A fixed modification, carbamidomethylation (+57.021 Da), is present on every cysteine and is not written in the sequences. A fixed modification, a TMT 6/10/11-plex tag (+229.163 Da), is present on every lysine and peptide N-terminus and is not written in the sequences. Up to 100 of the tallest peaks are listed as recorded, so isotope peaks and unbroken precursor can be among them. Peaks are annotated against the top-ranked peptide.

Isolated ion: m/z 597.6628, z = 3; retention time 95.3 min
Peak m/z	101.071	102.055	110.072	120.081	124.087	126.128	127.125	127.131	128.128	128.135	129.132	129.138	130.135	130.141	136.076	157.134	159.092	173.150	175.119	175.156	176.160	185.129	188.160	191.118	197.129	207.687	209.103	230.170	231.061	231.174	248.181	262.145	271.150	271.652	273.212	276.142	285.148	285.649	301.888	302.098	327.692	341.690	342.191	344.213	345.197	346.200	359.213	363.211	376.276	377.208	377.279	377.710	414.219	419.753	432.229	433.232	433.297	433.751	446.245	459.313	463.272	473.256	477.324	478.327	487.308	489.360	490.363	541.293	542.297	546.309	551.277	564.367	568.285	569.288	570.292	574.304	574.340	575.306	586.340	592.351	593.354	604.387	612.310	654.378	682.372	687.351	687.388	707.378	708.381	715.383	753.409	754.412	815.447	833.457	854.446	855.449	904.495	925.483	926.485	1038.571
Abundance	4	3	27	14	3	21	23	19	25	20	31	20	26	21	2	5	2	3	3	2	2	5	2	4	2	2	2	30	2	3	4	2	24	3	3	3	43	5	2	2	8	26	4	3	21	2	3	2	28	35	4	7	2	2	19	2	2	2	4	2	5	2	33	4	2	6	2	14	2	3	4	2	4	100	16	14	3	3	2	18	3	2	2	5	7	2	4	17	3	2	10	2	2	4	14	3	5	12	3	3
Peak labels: 110.072 Imm-H | 120.081 Imm-F | 126.128 tag reporter | 127.125 tag reporter | 127.131 tag reporter | 128.128 tag reporter | 128.135 tag reporter | 129.132 tag reporter | 129.138 tag reporter | 130.135 tag reporter | 130.141 tag reporter | 157.134 int(IA-28) | 185.129 int(IA) | 230.170 tag ion | 231.061 int(DD) | 231.174 tag ion M+1 | 276.142 b3-18^2 | 285.148 b3^2 | 285.649 b3^2 M+1 | 341.690 b4^2 | 342.191 b4^2 M+1 | 345.197 b1 | 346.200 b1 M+1 | 376.276 y1 | 377.208 b5^2 | 377.279 y1 M+1 | 377.710 b5^2 M+1 | 414.219 b2-18 | 432.229 b2 | 433.232 b2 M+1 | 433.751 b6^2 | 459.313 y2-18 | 477.324 y2 | 478.327 y2 M+1 | 541.293 a3 | 542.297 a3 M+1 | 551.277 b3-18 | 569.288 b3 | 570.292 b3 M+1 | 574.340 y3-18 | 592.351 y3 | 593.354 y3 M+1 | 654.378 a4 | 682.372 b4 | 707.378 y4 | 708.381 y4 M+1 | 715.383 y11-17^2 | 753.409 b5 | 754.412 b5 M+1 | 854.446 y5 | 855.449 y5 M+1 | 925.483 y6 | 926.485 y6 M+1 | 1038.571 y7
Top hit: N(deam)SHIAIAFDDTK
Match probability: 99%
Competing matches: none
Elemental formula: C74[13C]8H129N17[15N]2O25
Monoisotopic mass: 1789.9616 Da
Precursor error: +2.8 ppm
Cleavages seen: 11 of 11
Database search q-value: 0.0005
Taxon: Mus musculus
Neutral mass: 1789.967 Da
Order taken from the database: none

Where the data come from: The sample material stems from Mus musculus. Hearts lysed with or without subcellular fractionation, reduced (TCEP), alkylated (CAM), methanol/chloroform precipitated, trypsin digested, TMT 10-plex labelled (adult) or label-free (e9.5), StageTip or high-pH reversed-phase fractionated into 10 fractions, LC-MS/MS on Q Exactive HF. Protease for the digest: trypsin. Data were collected with HCD fragmentation on Q Exactive HF.